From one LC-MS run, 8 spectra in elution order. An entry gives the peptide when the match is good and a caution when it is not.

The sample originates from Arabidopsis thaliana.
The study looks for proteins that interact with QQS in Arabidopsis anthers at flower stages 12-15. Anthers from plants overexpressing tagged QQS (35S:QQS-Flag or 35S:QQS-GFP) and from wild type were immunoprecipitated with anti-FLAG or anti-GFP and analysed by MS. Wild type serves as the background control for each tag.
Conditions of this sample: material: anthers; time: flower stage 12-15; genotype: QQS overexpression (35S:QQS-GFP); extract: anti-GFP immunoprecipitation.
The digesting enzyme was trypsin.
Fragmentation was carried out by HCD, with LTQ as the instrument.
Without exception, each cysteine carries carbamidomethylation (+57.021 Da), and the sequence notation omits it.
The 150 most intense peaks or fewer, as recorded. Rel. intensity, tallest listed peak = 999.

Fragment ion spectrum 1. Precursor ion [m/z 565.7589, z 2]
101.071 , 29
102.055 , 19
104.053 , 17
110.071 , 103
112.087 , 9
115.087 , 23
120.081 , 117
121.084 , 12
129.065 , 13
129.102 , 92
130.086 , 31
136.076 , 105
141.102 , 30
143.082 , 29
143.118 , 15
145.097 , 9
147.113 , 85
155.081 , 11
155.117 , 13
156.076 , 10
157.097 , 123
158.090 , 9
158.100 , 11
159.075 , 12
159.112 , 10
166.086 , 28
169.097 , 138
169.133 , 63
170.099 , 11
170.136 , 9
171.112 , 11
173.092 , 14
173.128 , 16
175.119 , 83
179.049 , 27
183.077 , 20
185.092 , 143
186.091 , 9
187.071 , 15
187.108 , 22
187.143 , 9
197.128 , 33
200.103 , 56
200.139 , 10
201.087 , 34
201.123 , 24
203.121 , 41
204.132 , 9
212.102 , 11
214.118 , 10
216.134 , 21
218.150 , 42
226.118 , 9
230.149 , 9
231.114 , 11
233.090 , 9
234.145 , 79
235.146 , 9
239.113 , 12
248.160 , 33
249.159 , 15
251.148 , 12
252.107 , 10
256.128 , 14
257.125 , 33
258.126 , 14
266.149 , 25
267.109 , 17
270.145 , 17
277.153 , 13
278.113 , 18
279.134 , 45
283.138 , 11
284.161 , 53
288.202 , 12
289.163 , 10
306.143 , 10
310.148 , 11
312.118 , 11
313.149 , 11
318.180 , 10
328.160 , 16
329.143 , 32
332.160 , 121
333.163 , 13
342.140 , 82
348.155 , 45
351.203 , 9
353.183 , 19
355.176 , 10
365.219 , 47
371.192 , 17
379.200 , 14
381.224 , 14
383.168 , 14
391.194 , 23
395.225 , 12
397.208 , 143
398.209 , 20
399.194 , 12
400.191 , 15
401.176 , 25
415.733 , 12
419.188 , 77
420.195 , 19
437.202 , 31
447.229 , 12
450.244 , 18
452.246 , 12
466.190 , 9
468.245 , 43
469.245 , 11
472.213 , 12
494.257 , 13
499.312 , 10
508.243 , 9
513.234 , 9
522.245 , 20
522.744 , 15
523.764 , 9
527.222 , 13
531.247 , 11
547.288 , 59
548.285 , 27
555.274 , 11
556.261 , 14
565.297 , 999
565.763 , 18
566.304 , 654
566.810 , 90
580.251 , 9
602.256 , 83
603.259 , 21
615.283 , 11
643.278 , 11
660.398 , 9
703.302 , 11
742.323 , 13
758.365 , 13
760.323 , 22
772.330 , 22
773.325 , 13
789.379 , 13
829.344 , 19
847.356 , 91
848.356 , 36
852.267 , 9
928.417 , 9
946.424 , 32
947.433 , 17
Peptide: SPVSGTPYHEG, very high, 99%
Precursor error: -0.7 ppm | Bond coverage: 7 of 10 | Order not shown by the fragments: P7-Y8, H9-G11
Fragment assignments:
342.140,y3
602.256,y5
703.302,y6
760.323,y7
847.356,y8
946.424,y9
522.245,y10(2+)
185.092,b2
284.161,b3
371.192,b4
789.379,b8
187.071,y2-18
742.323,y7-18
829.344,y8-18
928.417,y9-18
513.234,y10-18(2+)
266.149,b3-18
353.183,b4-18
157.097,a2
565.763,prec(2+)
256.128,internal GTP
527.222,internal PYHE
102.055,imm E
110.071,imm H
136.076,imm Y
158.100,a2 M+1
522.744,y10(2+) M+1
603.259,y5 M+1
848.356,y8 M+1
947.433,y9 M+1

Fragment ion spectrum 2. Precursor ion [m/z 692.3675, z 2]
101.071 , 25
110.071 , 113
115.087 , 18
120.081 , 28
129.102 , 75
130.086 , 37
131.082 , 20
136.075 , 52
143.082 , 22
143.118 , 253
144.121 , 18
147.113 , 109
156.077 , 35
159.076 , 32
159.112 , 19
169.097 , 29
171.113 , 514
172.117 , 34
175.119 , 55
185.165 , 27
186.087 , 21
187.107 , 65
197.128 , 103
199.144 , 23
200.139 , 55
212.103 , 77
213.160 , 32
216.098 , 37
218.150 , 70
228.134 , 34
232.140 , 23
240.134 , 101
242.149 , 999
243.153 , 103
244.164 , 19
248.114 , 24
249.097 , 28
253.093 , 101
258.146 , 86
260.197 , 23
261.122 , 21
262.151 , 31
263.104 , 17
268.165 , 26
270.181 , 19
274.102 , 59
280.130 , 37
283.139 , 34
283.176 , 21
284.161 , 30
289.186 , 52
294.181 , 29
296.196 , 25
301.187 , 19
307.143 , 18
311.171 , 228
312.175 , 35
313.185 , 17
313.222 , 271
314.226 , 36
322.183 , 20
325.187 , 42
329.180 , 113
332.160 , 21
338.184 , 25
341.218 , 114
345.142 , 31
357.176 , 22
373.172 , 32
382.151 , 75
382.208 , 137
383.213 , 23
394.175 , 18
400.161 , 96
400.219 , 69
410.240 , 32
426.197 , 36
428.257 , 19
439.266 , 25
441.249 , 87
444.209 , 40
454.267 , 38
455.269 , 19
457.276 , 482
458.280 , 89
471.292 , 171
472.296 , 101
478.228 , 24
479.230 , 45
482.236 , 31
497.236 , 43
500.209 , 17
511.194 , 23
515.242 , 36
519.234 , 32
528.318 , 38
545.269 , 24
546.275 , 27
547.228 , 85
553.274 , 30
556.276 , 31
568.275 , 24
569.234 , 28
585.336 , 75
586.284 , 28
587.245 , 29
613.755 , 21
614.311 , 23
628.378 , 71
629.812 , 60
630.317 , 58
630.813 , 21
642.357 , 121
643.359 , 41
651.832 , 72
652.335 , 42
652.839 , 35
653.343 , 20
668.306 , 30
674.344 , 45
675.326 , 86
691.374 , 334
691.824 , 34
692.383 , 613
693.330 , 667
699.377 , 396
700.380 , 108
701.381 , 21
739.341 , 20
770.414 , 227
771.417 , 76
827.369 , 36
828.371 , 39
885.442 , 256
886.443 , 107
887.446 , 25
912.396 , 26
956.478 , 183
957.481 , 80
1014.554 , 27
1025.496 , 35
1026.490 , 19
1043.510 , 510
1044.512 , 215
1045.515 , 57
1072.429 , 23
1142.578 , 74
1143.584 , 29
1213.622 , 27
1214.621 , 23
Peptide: VAAVSADAGGGAPAAAK, very high, 99%
Precursor error: +3.7 ppm | Bond coverage: 14 of 16 | Order not shown by the fragments: V1-A2, P13-A14
Fragment assignments:
147.113,y1
218.150,y2
289.186,y3
457.276,y5
528.318,y6
585.336,y7
642.357,y8
699.377,y9
770.414,y10
885.442,y11
956.478,y12
1043.510,y13
1142.578,y14
1213.622,y15
171.113,b2
242.149,b3
341.218,b4
614.311,b7
129.102,y1-18
130.086,y1-17
200.139,y2-18
1025.496,y13-18
410.240,b5-18
143.118,a2
313.222,a4
115.087,internal AA-28
131.082,internal SA-28
143.082,internal AA
159.076,internal SA
159.112,internal VS-28
169.097,internal AP
186.087,internal AGG
187.107,internal VS
240.134,internal APA
258.146,internal AVS
274.102,internal SAD
283.139,internal GGAP
311.171,internal APAA
329.180,internal AAVS
345.142,internal SADA
373.172,internal VSAD
144.121,a2 M+1
172.117,b2 M+1
243.153,b3 M+1
312.175,internal APAA M+1
314.226,a4 M+1
458.280,y5 M+1
643.359,y8 M+1
700.380,y9 M+1
701.381,y9 M+2
771.417,y10 M+1
886.443,y11 M+1
887.446,y11 M+2
957.481,y12 M+1
1026.490,y13-18 M+1
1044.512,y13 M+1
1045.515,y13 M+2
1143.584,y14 M+1
1214.621,y15 M+1

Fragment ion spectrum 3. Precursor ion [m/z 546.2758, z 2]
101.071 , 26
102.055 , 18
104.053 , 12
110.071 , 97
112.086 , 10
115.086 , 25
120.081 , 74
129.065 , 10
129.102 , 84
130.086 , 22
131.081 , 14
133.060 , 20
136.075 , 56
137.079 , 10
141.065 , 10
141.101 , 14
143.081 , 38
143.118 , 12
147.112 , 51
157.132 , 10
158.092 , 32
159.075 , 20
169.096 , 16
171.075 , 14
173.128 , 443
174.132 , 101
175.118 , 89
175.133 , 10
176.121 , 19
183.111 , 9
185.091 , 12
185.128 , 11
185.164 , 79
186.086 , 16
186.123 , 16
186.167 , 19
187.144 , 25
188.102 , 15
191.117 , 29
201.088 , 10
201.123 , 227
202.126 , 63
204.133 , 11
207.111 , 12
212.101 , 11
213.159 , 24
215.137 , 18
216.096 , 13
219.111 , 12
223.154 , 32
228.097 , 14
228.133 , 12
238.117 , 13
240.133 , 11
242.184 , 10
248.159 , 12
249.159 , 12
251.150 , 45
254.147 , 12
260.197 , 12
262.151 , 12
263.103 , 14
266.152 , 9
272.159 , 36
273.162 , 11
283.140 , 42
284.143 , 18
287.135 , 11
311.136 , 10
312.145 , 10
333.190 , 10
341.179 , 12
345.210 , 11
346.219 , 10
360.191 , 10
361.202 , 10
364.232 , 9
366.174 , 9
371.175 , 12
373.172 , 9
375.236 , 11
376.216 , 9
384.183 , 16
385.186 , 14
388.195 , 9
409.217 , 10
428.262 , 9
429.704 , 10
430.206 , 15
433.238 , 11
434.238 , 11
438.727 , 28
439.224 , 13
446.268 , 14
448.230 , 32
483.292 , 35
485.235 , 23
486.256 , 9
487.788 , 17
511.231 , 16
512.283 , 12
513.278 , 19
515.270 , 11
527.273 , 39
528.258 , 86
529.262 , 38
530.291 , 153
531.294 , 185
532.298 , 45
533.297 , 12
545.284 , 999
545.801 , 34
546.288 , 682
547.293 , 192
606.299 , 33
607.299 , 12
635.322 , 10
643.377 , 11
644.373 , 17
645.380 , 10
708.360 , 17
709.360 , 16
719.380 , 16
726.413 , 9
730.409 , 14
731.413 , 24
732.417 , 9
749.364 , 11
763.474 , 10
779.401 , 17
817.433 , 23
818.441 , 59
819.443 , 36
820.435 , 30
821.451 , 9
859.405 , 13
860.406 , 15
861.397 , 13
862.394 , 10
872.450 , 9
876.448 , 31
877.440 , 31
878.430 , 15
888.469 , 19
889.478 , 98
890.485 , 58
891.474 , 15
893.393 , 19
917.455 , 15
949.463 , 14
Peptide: AAETLCAISR, high, 85%
Precursor error: -6.4 ppm | Bond coverage: 8 of 9 | Order not shown by the fragments: none
Fragment assignments:
175.118,y1
262.151,y2
375.236,y3
446.268,y4
606.299,y5
719.380,y6
360.191,y6(2+)
820.435,y7
949.463,y8
143.081,b2
373.172,b4
486.256,b5
917.455,b9
158.092,y1-17
428.262,y4-18
115.086,a2
102.055,imm E
112.086,imm R-17
176.121,y1 M+1
607.299,y5 M+1

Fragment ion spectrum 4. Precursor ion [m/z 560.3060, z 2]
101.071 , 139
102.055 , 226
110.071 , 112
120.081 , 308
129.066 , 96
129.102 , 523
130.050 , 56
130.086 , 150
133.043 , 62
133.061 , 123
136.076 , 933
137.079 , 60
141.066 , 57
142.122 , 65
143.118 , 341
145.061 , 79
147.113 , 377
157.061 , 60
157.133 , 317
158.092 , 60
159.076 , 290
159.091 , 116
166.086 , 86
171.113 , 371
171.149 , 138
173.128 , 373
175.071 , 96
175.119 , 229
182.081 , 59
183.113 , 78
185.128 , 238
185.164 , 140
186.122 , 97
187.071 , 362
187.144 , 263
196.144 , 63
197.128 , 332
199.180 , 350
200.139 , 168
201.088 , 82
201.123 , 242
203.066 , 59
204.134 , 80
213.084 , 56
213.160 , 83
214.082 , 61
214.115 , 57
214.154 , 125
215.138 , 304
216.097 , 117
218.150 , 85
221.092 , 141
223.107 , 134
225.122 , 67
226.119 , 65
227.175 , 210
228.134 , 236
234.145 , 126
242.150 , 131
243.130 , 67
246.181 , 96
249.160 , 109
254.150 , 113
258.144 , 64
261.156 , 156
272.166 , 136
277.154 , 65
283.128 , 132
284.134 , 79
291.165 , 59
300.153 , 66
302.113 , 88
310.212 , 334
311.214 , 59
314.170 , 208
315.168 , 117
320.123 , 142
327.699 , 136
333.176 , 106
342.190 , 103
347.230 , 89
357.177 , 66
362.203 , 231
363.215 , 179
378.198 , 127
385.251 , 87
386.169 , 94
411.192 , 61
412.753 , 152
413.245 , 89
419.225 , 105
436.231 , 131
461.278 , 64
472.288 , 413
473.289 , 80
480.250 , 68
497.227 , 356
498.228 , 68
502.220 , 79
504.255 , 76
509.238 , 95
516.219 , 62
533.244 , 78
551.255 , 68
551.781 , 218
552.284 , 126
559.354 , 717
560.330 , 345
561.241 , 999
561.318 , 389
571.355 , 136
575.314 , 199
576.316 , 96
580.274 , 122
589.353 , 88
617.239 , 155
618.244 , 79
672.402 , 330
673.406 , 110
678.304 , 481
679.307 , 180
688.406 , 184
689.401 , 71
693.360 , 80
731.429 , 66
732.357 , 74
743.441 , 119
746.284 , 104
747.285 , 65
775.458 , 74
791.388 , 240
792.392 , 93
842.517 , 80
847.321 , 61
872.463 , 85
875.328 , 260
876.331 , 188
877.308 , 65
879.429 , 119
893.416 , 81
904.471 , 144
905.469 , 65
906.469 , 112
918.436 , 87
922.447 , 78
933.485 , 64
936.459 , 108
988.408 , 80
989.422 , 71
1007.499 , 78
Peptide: LTLIGSDGSQK at M+1, very high, 99%
Bond coverage: 6 of 10 | Order not shown by the fragments: L1-T2, G5-D7, S9-Q10
Fragment assignments:
147.113,y1
362.203,y3
419.225,y4
678.304,y7
791.388,y8
904.471,y9
215.138,b2
129.102,y1-18
130.086,y1-17
258.144,y2-17
197.128,b2-18
310.212,b3-18
187.144,a2
101.071,imm Q
311.214,b3-18 M+1
679.307,y7 M+1
792.392,y8 M+1
905.469,y9 M+1

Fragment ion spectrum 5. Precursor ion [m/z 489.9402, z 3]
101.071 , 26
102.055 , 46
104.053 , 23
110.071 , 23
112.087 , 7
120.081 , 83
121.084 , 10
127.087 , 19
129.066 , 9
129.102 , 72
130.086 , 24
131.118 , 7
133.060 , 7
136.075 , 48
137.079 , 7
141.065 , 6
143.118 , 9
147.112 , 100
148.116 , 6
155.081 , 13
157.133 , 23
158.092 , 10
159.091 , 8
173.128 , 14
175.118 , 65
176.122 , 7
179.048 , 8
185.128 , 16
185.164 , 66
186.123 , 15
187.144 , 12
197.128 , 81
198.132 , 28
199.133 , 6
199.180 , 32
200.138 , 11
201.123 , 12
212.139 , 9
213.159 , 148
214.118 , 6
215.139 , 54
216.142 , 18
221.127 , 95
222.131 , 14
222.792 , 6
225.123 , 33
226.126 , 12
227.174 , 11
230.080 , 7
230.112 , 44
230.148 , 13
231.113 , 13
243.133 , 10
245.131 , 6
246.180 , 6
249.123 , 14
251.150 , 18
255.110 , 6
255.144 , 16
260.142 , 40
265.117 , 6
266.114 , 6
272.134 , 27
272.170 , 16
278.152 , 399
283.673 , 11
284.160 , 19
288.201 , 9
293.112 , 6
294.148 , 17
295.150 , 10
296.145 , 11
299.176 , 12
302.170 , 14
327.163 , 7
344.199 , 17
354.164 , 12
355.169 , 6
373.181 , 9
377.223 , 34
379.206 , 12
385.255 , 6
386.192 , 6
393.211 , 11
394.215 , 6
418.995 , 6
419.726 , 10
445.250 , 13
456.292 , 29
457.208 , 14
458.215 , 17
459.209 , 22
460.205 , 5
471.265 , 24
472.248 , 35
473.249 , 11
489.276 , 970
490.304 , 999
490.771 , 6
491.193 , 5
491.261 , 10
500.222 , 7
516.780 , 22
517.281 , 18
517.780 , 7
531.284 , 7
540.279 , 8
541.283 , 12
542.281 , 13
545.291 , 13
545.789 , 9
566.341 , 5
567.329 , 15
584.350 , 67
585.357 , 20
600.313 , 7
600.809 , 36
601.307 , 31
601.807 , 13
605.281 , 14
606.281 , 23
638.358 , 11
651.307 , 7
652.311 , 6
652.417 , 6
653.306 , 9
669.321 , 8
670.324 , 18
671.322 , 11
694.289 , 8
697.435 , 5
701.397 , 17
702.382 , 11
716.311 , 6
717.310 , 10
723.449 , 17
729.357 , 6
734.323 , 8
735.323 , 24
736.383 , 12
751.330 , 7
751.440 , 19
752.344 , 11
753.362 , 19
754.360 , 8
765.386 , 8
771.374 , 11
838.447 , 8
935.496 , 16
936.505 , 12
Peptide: IHQYQTIQAIPR, high, 90%
Precursor error: -0.4 ppm | Bond coverage: 9 of 11 | Order not shown by the fragments: I1-H2, Y4-Q5
Fragment assignments:
175.118,y1
272.170,y2
385.255,y3
456.292,y4
584.350,y5
697.435,y6
251.150,b2
379.206,b3
670.324,b5
771.374,b6
386.192,b6(2+)
158.092,y1-17
255.144,y2-17
567.329,y5-17
284.160,y5-17(2+)
653.306,b5-17
753.362,b6-18
101.071,imm Q
110.071,imm H
112.087,imm R-17
136.075,imm Y
137.079,imm Y M+1
176.122,y1 M+1
585.357,y5 M+1
671.322,b5 M+1
754.360,b6-18 M+1

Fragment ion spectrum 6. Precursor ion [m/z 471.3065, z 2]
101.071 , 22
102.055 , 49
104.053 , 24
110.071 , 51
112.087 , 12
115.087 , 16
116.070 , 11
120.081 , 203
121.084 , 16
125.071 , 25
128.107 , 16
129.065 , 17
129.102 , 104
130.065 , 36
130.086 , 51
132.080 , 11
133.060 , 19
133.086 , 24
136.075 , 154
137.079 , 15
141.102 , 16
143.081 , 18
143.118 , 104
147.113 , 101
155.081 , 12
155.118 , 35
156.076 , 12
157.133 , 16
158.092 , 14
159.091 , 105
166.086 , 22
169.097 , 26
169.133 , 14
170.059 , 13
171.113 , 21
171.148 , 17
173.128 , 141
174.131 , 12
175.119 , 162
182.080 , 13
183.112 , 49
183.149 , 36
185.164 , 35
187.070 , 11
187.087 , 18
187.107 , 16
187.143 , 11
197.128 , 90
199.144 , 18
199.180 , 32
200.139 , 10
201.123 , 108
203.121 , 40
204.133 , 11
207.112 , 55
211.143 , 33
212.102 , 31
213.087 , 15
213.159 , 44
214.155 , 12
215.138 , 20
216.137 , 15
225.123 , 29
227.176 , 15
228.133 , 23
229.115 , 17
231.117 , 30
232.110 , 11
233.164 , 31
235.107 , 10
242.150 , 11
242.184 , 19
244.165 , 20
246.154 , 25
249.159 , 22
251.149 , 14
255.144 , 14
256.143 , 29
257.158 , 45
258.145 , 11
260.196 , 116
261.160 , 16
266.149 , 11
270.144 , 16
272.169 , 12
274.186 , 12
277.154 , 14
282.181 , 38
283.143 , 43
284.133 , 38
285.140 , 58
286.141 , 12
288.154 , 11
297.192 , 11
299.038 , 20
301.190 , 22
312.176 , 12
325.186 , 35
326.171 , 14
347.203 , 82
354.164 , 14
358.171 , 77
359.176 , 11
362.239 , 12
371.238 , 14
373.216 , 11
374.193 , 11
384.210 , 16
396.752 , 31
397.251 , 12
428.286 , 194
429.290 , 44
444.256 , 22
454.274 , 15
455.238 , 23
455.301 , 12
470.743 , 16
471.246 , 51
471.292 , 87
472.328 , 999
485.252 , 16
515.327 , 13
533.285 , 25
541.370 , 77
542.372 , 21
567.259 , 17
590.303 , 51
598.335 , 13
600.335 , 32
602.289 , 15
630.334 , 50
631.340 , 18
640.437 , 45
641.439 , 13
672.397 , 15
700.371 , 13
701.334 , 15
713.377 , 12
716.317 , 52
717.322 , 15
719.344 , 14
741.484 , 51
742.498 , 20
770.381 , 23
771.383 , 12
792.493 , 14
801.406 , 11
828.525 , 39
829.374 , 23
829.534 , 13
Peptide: LSTVIPAIK, very high, 99%
Precursor error: +2.9 ppm | Bond coverage: 7 of 8 | Order not shown by the fragments: P6-A7
Fragment assignments:
147.113,y1
260.196,y2
428.286,y4
541.370,y5
640.437,y6
741.484,y7
828.525,y8
201.123,b2
129.102,y1-18
130.086,y1-17
242.184,y2-18
362.239,y7-18(2+)
183.112,b2-18
173.128,a2
270.144,internal STV-18
282.181,internal IPA
288.154,internal STV
174.131,a2 M+1
429.290,y4 M+1
542.372,y5 M+1
641.439,y6 M+1
829.534,y8 M+1

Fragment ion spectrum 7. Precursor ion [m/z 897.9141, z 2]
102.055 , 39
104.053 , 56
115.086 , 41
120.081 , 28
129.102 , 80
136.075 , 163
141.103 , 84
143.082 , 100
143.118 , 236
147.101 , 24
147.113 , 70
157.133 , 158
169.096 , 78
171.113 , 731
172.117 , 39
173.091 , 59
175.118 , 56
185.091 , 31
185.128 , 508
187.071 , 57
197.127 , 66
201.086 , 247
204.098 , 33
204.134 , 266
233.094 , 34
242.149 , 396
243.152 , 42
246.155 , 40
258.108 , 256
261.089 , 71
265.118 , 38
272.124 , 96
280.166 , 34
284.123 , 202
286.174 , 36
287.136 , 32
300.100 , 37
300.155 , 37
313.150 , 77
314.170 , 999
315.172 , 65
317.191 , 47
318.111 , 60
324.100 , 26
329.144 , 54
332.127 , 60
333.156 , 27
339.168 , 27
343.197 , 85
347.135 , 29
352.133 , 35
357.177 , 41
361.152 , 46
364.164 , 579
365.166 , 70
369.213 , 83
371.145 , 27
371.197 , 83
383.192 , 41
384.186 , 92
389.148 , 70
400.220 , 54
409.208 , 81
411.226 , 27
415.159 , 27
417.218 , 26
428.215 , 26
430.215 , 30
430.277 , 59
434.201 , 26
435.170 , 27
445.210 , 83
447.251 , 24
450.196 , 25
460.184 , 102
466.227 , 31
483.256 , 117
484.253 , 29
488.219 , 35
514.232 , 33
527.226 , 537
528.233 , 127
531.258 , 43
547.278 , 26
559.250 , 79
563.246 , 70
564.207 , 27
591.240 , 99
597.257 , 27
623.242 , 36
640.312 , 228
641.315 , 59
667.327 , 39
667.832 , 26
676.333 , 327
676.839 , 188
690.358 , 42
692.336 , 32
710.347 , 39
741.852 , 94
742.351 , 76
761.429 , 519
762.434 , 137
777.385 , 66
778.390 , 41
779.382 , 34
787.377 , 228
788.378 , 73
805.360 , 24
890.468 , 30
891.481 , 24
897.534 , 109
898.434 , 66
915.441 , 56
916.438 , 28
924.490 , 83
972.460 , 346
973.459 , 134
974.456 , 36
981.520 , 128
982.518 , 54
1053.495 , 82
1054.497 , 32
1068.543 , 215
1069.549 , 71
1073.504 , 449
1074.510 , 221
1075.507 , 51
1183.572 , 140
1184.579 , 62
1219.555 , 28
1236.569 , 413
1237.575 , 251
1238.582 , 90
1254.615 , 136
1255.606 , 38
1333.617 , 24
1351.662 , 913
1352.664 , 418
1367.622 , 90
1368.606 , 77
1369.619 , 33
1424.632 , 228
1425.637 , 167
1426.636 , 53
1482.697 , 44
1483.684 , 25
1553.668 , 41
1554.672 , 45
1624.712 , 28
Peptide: VAAEGMYTGQFLYCGK, very high, 99%
Precursor error: +1.1 ppm | Bond coverage: 14 of 15 | Order not shown by the fragments: V1-A2
Fragment assignments:
147.113,y1
204.134,y2
364.164,y3
527.226,y4
640.312,y5
787.377,y6
915.441,y7
972.460,y8
1073.504,y9
1236.569,y10
1367.622,y11
1424.632,y12
1553.668,y13
1624.712,y14
171.113,b2
242.149,b3
428.215,b5
559.250,b6
129.102,y1-18
347.135,y3-17
805.360,b8-18
143.118,a2
400.220,a5
531.258,a6
258.108,internal AEG
272.124,internal AAE
287.136,internal TGQ
300.100,internal EGM-18
318.111,internal EGM
329.144,internal AAEG
333.156,internal GQF
352.133,internal GMY
389.148,internal AEGM
434.201,internal TGQF
450.196,internal YTGQ
102.055,imm E
104.053,imm M
120.081,imm F
136.075,imm Y
172.117,b2 M+1
243.152,b3 M+1
365.166,y3 M+1
528.233,y4 M+1
641.315,y5 M+1
788.378,y6 M+1
916.438,y7 M+1
973.459,y8 M+1
974.456,y8 M+2
1074.510,y9 M+1
1075.507,y9 M+2
1237.575,y10 M+1
1238.582,y10 M+2
1425.637,y12 M+1
1426.636,y12 M+2
1554.672,y13 M+1

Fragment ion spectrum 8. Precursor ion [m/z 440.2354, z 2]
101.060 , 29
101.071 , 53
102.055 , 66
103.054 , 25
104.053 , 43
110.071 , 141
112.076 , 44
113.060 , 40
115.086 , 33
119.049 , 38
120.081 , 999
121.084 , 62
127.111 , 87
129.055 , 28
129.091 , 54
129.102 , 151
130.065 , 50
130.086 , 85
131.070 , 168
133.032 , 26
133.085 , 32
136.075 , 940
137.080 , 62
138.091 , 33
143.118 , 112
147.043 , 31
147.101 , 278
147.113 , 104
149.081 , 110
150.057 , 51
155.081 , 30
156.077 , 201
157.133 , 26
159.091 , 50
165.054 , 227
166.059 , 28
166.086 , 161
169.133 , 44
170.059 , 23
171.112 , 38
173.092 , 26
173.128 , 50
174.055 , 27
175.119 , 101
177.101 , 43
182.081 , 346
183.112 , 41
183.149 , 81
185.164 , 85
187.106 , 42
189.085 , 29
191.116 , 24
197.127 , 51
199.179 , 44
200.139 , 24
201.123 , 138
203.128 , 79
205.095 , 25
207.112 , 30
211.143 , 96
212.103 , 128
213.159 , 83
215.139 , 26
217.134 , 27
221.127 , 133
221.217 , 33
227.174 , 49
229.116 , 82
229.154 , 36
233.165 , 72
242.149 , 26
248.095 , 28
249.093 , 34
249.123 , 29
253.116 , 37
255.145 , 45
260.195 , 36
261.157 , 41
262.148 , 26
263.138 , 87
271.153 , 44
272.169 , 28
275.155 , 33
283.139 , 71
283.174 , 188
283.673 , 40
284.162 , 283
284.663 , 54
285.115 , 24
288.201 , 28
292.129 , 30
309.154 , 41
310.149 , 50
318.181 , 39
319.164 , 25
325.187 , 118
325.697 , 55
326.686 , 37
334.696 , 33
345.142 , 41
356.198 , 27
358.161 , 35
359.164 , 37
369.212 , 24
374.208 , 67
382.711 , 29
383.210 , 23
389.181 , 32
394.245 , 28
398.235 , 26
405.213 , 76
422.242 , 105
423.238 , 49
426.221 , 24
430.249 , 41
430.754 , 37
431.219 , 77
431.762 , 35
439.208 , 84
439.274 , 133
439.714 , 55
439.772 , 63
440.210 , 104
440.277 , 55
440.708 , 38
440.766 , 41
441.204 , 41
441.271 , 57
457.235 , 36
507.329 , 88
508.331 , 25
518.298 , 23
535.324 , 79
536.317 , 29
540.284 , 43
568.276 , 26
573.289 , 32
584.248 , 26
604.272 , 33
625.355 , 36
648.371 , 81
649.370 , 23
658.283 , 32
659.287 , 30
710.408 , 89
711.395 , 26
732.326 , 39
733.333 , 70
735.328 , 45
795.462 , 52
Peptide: LPNPLYY, low, 60%
Fragment assignments:
182.081,y1
345.142,y2
211.143,b2
325.187,b3
422.242,b4
535.324,b5
405.213,b4-17
518.298,b5-17
183.149,a2
394.245,a4
507.329,a5
309.154,internal PNP
374.208,internal PLY
136.075,imm Y
137.080,imm Y M+1
508.331,a5 M+1